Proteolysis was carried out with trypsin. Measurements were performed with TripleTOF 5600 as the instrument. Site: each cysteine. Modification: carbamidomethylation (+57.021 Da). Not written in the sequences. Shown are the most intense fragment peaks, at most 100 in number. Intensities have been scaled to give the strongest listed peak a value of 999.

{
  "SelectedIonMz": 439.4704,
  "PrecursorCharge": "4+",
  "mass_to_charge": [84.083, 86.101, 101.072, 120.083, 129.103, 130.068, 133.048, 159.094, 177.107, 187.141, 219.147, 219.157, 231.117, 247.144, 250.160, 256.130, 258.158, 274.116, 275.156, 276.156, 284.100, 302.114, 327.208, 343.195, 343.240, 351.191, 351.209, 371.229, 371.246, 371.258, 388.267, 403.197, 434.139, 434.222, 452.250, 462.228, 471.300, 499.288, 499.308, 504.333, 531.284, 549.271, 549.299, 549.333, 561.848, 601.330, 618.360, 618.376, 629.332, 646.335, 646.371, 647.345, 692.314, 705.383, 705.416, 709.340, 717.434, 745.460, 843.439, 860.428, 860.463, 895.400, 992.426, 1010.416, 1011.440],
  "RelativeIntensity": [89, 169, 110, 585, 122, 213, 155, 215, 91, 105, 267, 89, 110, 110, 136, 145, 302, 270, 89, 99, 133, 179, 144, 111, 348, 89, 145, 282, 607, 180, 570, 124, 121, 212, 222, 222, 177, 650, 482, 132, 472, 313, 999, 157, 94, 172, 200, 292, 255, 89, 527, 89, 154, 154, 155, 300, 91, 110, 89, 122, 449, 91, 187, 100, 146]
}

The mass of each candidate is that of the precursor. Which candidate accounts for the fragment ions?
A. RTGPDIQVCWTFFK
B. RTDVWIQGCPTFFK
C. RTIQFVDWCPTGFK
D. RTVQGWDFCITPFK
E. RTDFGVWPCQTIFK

Choose C, RTIQFVDWCPTGFK.

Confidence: 99%
Assignments:
- y5, 549.299
- b3, 371.246
- Imm-F, 120.083
- b5, 646.371
- b4, 499.308
- y5-H2O, 531.284
- b7, 860.463
- a3, 343.240
- b2, 258.158
- y6, 709.340
- a5, 618.376
- b5-NH3, 629.332
- y4, 452.250
- Imm-W, 159.094
- y8-H2O, 992.426
- internal-DW, 302.114
- y6-NH3, 692.314
- internal-PTG, 256.130
- y3, 351.209
- internal-PTGF, 403.197
- y1-H2O, 129.103
- Imm-Q, 101.072
- internal-FV, 247.144
- y7, 895.400
- y5++, 275.156
- b7-NH3, 843.439